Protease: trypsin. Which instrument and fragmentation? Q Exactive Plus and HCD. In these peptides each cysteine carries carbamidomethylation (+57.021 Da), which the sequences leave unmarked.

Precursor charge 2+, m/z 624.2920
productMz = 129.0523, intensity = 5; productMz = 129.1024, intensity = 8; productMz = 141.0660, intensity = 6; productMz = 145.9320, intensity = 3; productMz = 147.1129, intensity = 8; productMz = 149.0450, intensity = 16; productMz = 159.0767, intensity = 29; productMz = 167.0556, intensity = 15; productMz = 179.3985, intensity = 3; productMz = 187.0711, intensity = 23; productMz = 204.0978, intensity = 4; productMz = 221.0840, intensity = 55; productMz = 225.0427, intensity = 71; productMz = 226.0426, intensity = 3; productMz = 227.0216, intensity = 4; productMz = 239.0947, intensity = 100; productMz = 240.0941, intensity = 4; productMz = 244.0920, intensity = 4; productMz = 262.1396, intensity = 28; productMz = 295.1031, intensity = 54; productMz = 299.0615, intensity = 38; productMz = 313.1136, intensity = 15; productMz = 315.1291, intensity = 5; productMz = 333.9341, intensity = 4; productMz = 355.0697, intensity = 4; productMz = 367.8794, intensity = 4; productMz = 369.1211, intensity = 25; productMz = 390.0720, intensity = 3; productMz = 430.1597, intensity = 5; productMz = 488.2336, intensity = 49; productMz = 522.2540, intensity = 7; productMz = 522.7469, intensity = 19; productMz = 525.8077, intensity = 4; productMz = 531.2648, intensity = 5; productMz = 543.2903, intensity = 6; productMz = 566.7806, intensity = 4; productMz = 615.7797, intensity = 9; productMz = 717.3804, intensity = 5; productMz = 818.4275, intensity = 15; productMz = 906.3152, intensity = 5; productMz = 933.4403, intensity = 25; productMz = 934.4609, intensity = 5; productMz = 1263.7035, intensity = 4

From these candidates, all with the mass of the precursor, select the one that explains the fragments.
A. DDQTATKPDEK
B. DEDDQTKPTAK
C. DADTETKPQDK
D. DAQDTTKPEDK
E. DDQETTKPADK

Answer: D
Totals of matched b and y ions: 4 for A, 2 for B, 5 for C, 11 for D and 3 for E.

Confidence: very high
Fragment annotation: 147.1129 is y1 +K, 262.1396 is y2 +D, 488.2336 is y4 +PE, 717.3804 is y6 +TK, 818.4275 is y7 +T, 933.4403 is y8 +D, 531.2648 is y9++ +Q, 566.7806 is y10++ +A, 187.0711 is b2 +DA, 315.1291 is b3 +Q, 430.1597 is b4 +D, 129.1024 is y1-H2O, 522.2540 is y9-H2O++, 522.7469 is y9-NH3++, 159.0767 is a2, 615.7797 is parent-NH3++